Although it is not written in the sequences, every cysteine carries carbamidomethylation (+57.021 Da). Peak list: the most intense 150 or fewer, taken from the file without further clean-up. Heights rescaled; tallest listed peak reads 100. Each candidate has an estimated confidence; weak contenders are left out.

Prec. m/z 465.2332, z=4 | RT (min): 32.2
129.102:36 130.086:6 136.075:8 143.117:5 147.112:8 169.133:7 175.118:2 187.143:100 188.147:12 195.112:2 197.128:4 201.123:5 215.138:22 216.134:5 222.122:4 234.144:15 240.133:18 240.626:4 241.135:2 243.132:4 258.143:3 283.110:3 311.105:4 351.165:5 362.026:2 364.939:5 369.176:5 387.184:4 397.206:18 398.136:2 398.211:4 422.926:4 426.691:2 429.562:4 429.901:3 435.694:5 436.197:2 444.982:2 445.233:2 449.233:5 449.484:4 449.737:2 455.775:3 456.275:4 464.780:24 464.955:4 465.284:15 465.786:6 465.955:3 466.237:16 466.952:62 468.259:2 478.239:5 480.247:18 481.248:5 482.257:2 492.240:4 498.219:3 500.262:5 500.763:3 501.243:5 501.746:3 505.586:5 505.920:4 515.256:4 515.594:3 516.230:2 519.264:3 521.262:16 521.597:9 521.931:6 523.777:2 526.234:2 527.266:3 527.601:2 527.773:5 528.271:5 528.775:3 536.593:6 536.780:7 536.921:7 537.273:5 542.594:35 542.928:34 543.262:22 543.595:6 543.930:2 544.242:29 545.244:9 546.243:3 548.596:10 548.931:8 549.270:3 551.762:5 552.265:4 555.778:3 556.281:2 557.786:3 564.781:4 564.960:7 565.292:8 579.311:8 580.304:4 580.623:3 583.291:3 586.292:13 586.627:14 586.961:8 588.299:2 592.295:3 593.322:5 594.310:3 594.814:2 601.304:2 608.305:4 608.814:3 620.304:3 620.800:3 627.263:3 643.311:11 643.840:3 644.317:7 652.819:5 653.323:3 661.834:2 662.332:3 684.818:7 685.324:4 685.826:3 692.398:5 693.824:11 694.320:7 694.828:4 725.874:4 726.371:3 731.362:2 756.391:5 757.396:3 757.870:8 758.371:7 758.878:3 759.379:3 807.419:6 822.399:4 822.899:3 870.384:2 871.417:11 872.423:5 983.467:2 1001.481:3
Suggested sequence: TLEKEEEKDLVM(+15.99)YSK
Match confidence: almost certain
PTMs: oxidation on M12
Monoisotopic mass: 1856.9077 Da
Cleavages seen: 13 of 14
Precursor neutral mass: 1856.904 Da
Fragment assignments: y1-H2O 129.10, y1-NH3 130.09, immonium Y 136.08, y1 147.11, a2 187.14, a2 13C 188.15, b2-H2O 197.13, b2 215.14, y2-H2O 216.13, y2 234.14, internal-EK-H2O 240.13, internal-EK-H2O 13C 241.14, internal-LE 243.13, internal-EK 258.14, internal-M(+15.99)Y-CO 283.11, internal-M(+15.99)Y 311.11, internal-EKE-H2O 369.18, internal-EKE 387.18, y3 397.21, internal-M(+15.99)YS 398.14, y3 13C 398.21, precursor-CH4SO++++ 449.23, precursor-CH4SO++++ 13C 449.48, precursor-CH4SO++++ 13C2 449.74, y8-CH4SO++ 468.26, y4-CH4SO 480.25, y4-CH4SO 13C 481.25, y8++ 500.26, y8++ 13C 500.76, y12+++ 505.59, y12+++ 13C 505.92, internal-EKEE 516.23, y4-H2O 526.23, y4 544.24, y4 13C 545.24, y4 13C2 546.24, y13+++ 548.60, y13+++ 13C 548.93, y13+++ 13C2 549.27, b9++ 551.76, b9++ 13C 552.27, y9-H2O++ 555.78, y9-H2O++ 13C 556.28, y9++ 564.78, y5-CH4SO 579.31, y14+++ 586.29, y14+++ 13C 586.63, y14+++ 13C2 586.96, b10++ 608.31, y10-H2O++ 620.30, y10-H2O++ 13C 620.80, y5 643.31, y5 13C 644.32, y11-H2O++ 684.82, y11-H2O++ 13C 685.32, y11-H2O++ 13C2 685.83, y6-CH4SO 692.40, y11++ 693.82, y11++ 13C 694.32, y11++ 13C2 694.83, y12-CH4SO++ 725.87, y12-CH4SO++ 13C 726.37, b12++ 731.36, y6 756.39, y6 13C 757.40, y12++ 757.87, y12++ 13C 758.37, y12++ 13C2 758.88, y12++ 13C3 759.38, y7-CH4SO 807.42, y13++ 822.40, y13++ 13C 822.90, y7 871.42, y7 13C 872.42

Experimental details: The sample was obtained from Homo sapiens. Protease for the digest: trypsin. Fragmentation method: HCD.